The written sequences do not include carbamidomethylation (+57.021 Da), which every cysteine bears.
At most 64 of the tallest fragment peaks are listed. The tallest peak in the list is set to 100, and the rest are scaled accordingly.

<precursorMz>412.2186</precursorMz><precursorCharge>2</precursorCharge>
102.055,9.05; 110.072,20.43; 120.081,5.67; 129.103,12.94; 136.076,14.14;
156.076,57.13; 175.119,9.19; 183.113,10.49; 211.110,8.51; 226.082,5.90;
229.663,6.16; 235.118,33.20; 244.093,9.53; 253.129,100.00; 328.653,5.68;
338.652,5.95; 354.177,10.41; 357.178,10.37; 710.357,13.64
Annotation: immonium E at 102.055, immonium H at 110.072, y1 at 156.076, b2-17 at 211.110, internal-NE-18 at 226.082, y2-18 at 235.118, internal-NE at 244.093, y2 at 253.129, y3 at 354.177, b3 at 357.178
Putative peptide: INELTPH
Est. probability: 99%
Competing matches: none in contention
Formula: C36H58N10O12
Theoretical neutral mass: 822.4236 Da
Precursor error: -1.1 ppm
Matched intensity: 76%
Bond coverage: 4 of 6
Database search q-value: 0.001
Protein: Small ribosomal subunit protein uS15 (rpsO, Q1LPW9)
Protein's organism: Cupriavidus metallidurans
Residues whose order the peaks leave open: I1-E3

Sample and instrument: The sample originates from Cupriavidus metallidurans CH34. The sample: medium: Tris-buffered mineral salt medium with sodium gluconate. Protease used: trypsin. Instrument: Orbitrap Exploris 480 (fragmentation by HCD).